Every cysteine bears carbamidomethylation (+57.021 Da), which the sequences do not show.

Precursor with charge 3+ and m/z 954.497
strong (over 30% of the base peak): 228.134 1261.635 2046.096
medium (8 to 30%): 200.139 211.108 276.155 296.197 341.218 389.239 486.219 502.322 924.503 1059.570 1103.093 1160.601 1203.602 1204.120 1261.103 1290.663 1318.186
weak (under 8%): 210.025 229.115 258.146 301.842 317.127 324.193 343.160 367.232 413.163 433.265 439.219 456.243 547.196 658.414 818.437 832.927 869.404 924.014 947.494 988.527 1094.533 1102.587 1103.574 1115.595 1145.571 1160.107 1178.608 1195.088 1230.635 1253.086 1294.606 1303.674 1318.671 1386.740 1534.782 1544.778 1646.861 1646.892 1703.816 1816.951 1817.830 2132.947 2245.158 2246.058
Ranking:
#1 LNLDSDSAAQTVLSRPVFECGVLLEK [0.99]
Modified residues: only the fixed ones; Molecular formula: C124H205N33O42S; Calculated mass: 2860.4641 Da; Cleavages seen: 15 of 25; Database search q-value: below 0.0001; Protein match: Uncharacterized protein (SMACR_05305, A0A8S8ZWL5); Protein's organism: Sordaria macrospora; Order not fixed by the main ion series: L1-N2, S7-A8, A9-Q10, T11-V12, L13-R15, P16-F18, G21-V22, E25-K26
Fragment ions: 276.155 y2+ | 389.239 y3+ | 502.322 y4+ | 658.414 y6+ | 818.437 y7+ | 947.494 y8+ | 1290.663 y11+ | 1646.892 y14+ | 924.014 y16++ | 2046.096 y18+ | 1102.587 y20++ | 1160.107 y21++ | 1203.602 y22++ | 228.134 b2+ | 341.218 b3+ | 456.243 b4+ | 258.146 y2-H2O+ | 1195.088 y22-NH3++ | 211.108 b2-NH3+ | 324.193 b3-NH3+ | 439.219 b4-NH3+ | 869.404 b9-H2O+ | 200.139 a2+ | 317.127 internal CGV | 343.160 internal NLD

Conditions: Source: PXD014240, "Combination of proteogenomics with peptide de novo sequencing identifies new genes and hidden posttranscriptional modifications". In terms of species, the sample is from Sordaria macrospora. Recorded for this sample: strain: R19027 (wild type); genotype: wild type; genome: PRJNA391581; material: mycelium; time: 7 days; medium: BMM liquid medium; method: trypsin digestion, pH 8. The digesting enzyme was trypsin.